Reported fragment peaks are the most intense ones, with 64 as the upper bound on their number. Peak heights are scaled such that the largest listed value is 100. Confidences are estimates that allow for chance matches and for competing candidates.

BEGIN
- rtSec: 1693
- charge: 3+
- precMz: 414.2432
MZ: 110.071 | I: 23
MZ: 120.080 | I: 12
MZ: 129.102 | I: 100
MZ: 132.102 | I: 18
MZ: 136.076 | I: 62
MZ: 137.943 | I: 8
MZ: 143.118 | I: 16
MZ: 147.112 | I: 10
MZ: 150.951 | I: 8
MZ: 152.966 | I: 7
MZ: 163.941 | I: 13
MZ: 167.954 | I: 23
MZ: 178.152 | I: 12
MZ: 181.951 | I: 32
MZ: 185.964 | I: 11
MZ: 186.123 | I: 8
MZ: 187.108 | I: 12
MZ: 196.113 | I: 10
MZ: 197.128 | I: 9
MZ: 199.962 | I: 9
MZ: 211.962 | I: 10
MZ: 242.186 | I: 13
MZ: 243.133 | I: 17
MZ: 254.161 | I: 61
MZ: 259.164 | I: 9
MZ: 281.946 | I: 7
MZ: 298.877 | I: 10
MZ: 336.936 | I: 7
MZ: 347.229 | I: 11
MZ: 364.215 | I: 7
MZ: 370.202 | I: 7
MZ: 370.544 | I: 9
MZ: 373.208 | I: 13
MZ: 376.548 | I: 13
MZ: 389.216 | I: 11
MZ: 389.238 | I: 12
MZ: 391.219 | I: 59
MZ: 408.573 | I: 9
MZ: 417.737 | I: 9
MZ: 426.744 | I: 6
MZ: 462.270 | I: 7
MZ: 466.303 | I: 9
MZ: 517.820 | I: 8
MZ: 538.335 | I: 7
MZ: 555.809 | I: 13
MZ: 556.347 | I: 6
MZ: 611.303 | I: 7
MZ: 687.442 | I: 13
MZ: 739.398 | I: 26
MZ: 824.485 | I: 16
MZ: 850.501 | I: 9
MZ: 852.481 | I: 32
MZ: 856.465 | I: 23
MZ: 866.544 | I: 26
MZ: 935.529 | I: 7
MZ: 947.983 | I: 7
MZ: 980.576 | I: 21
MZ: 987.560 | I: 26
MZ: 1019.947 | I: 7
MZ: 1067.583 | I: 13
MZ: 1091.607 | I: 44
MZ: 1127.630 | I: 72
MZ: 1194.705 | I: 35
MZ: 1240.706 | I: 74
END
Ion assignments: 110.071 = immonium H; 132.102 = y1+; 136.076 = immonium Y; 186.123 = int(GK); 187.108 = b3-H2O++; 196.113 = b3++; 242.186 = int(KL); 243.133 = y2-H2O+; 254.161 = b2+; 370.202 = b6++; 373.208 = b3-H2O+; 389.238 = y3+; 391.219 = b3+; 417.737 = b7-H2O++; 426.744 = b7++; 462.270 = int(YGKL); 611.303 = b5+; 687.442 = y6+; 739.398 = b6+; 824.485 = a7+; 850.501 = y7+; 852.481 = b7+; 980.576 = b8+; 987.560 = y8+; 1067.583 = y9-NH3+; 1091.607 = b9-H2O+; 1240.706 = precursor+
Candidate peptides:
- RPHYGKLKEI (confidence 99%)
Chemical formula: C57H93N17O14
Share of listed intensity explained: 51%
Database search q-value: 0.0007
Protein match: 26S proteasome non-ATPase regulatory subunit 2 (PSMD2, Q13200)
Precursor neutral mass: 1239.708 Da
Residues whose order the peaks leave open: R1-P2

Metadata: The biological source of the sample is Homo sapiens. Note that the peptides were measured with no protease digestion. MS used: Orbitrap Fusion Lumos.